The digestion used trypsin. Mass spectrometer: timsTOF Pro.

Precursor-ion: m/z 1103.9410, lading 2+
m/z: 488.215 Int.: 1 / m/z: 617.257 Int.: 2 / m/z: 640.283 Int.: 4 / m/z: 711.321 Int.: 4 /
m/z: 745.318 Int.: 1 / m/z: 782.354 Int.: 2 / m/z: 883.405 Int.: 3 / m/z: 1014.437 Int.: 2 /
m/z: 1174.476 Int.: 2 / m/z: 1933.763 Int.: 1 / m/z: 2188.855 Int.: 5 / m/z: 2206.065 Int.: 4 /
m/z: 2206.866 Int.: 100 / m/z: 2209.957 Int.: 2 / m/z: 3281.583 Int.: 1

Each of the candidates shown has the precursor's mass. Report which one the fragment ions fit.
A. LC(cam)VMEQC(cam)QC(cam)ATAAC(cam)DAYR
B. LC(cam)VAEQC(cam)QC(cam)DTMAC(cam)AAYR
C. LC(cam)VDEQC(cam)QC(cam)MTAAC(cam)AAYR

The answer is LC(cam)VDEQC(cam)QC(cam)MTAAC(cam)AAYR, option C. b and y ions matched to peaks: 1 for A, 3 for B and 10 for C.

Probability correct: 99%
Interpreted peaks:
  2206.866 parent+
  640.283 y5+
  711.321 y6+
  883.405 y8+
  782.354 y7+
  1174.476 y10+
  617.257 b5+
  1014.437 y9+
  1933.763 y16+
  745.318 b6+
  488.215 b4+